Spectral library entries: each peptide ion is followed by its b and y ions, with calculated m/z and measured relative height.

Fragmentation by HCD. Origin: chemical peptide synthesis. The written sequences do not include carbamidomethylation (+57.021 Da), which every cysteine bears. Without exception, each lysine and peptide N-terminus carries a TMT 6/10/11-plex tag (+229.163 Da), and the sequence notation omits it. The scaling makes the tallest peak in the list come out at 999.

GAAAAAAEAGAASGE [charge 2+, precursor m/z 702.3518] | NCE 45
148.0604;150 = y1,205.0819;150 = y2,287.1917;30 = b1,292.1139;40 = y3,358.2288;120 = b2,429.2659;180 = b3,500.3030;420 = b4,571.3401;909 = b5
642.3773;999 = b6,713.4144;440 = b7,842.4570;150 = b8,913.4941;30 = b9,970.5155;30 = b10

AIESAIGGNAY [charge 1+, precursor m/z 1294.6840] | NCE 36
301.2073;959 = b1,414.2914;450 = b2,543.3340;749 = b3,630.3660;999 = b4,701.4031;689 = b5,814.4872;160 = b6,871.5087;70 = b7,928.5301;50 = b8
1042.5730;50 = b9

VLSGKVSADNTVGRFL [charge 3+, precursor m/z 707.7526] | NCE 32
329.2386;333 = b1,521.8549;166 = b6++,658.4030;999 = b9++,765.9482;166 = b11++,806.4519;500 = y7,897.0096;333 = y15++

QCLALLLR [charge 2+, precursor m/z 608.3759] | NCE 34
175.1190;999 = y1,288.2030;70 = y2,358.2288;290 = b1,401.2871;60 = y3,514.3712;50 = y4,518.2595;120 = b2,585.4083;120 = y5,631.3435;140 = b3
698.4923;100 = y6,702.3806;500 = b4,815.4647;669 = b5,858.5229;260 = y7,928.5488;490 = b6,1041.6328;160 = b7

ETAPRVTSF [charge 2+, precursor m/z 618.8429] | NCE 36
166.0863;270 = y1,253.1183;370 = y2,354.1660;30 = y3,359.2128;330 = b1,392.7294;450 = b5++,442.2636;50 = b6++,460.2605;240 = b2,492.7874;280 = b7++
531.2976;999 = b3,536.3034;310 = b8++,609.3355;90 = y5,628.3503;40 = b4,706.3882;210 = y6,777.4254;170 = y7,878.4730;559 = y8

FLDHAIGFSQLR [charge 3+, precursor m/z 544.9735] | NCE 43
175.1190;120 = y1,288.2030;20 = y2,371.7079;320 = b4++,377.2386;110 = b1,407.2265;30 = b5++,416.2616;10 = y3,490.3227;90 = b2,503.2936;40 = y4
605.3496;999 = b3,650.3621;30 = y5,707.3835;250 = y6,742.4086;40 = b4,813.4457;10 = b5,820.4676;130 = y7,891.5047;60 = y8

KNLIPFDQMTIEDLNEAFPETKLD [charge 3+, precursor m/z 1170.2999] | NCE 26
464.3232;206 = b4++,466.2685;88 = y6++,643.8973;235 = b7++,707.9266;118 = b8++,773.4468;147 = b9++,823.9706;206 = b10++,880.5127;235 = b11++,927.6392;353 = b4
931.5298;999 = y6,945.0340;264 = b12++,1002.5474;500 = b13++,1059.0895;294 = b14++,1078.5981;294 = y7,1116.1110;264 = b15++,1149.6353;294 = y8,1180.6322;470 = b16++
1216.1508;441 = b17++,1278.6779;88 = y9,1289.6851;500 = b18++,1392.7208;206 = y10

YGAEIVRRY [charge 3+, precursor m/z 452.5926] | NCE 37
182.0812;50 = y1,247.6453;10 = y3++,297.1795;50 = y4++,338.1823;210 = y2,353.7216;450 = y5++,393.2336;310 = b1,418.2429;20 = y6++,450.2550;889 = b2
453.7614;30 = y7++,482.2722;280 = y8++,509.7978;110 = b7++,521.2921;999 = b3,650.3347;809 = b4,706.4359;20 = y5,763.4188;100 = b5,862.4872;30 = b6
906.5156;10 = y7,963.5370;40 = y8

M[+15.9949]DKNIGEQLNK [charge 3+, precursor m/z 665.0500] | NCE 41
376.2757;739 = y1,377.2056;40 = b1,459.2663;30 = y6++,482.2703;80 = b4++,490.3187;999 = y2,492.2325;80 = b2,538.8124;20 = b5++,567.3231;30 = b6++
572.8298;40 = y8++,603.4027;579 = y3,631.8444;50 = b7++,695.8737;40 = b8++,731.4613;390 = y4,751.4587;370 = y9++,808.9722;190 = y10++,860.5039;180 = y5
917.5254;669 = y6,1030.6094;170 = y7,1144.6523;140 = y8

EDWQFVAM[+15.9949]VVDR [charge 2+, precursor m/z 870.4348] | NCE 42
175.1190;969 = y1,290.1459;80 = y2,359.2128;280 = b1,389.2143;70 = y3,474.2397;999 = b2,488.2827;110 = y4,660.3190;250 = b3,788.3776;689 = b4
935.4460;460 = b5,1034.5144;140 = b6,1105.5516;100 = b7

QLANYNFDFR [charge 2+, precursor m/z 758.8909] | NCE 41
175.1190;360 = y1,322.1874;999 = y2,358.2288;450 = b1,437.2143;30 = y3,471.3128;250 = b2,542.3500;440 = b3,656.3929;260 = b4,698.3256;20 = y5
819.4562;50 = b5,933.4991;50 = b6,1046.4690;40 = y8,1159.5531;30 = y9,1195.5945;20 = b8

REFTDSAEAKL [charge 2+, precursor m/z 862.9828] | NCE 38
386.2713;200 = b1,489.3598;200 = y2,515.3139;80 = b2,560.3969;320 = y3,662.3823;30 = b3,689.4395;50 = y4,760.4766;50 = y5,797.4355;370 = b10++
847.5087;629 = y6,878.4570;999 = b5,962.5356;40 = y7,1063.5833;50 = y8,1165.5687;210 = b8,1210.6517;70 = y9,1236.6058;60 = b9,1339.6943;60 = y10